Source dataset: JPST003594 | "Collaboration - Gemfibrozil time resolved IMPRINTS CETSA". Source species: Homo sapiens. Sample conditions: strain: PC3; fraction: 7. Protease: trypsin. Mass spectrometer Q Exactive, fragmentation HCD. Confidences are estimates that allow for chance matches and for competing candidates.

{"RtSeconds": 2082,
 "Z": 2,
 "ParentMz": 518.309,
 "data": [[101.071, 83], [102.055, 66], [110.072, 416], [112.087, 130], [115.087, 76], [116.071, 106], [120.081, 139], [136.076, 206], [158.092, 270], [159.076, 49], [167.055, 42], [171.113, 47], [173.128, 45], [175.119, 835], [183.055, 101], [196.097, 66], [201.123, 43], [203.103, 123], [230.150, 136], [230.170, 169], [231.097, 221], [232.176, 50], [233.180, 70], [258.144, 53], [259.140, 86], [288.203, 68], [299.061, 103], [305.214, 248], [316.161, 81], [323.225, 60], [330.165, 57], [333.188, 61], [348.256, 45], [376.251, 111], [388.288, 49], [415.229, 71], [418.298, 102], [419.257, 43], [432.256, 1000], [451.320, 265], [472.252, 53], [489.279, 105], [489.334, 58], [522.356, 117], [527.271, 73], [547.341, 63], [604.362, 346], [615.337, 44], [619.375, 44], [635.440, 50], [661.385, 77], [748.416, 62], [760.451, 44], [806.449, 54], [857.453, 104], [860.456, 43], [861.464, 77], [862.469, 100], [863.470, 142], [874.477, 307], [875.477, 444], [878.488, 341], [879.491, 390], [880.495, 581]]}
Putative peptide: (tmtpro)-AIDVGTR
Assignment confidence: 99%
Modifications: a TMTpro tag on the N-terminus | Molecular formula: C38[13C]7H79N11[15N]2O14 | Monoisotopic mass: 1034.6045 Da | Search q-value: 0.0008 | Source protein: Isoform 3 of Endothelial differentiation-related factor 1 (EDF1, O60869-3) | Organism: Homo sapiens | Measured neutral mass: 1034.603 Da
Labelled peaks: {"112.087": "imm R-NH3", "158.092": "y(1)-NH3", "175.119": "y(1)", "258.144": "int VGT", "259.140": "y(2)-NH3", "305.214": "whole tag", "316.161": "y(3)-NH3", "333.188": "y(3)", "348.256": "a(1)", "376.251": "b(1)", "415.229": "y(4)-NH3", "432.256": "y(4)", "489.334": "b(2)", "604.362": "b(3)", "760.451": "b(5)"}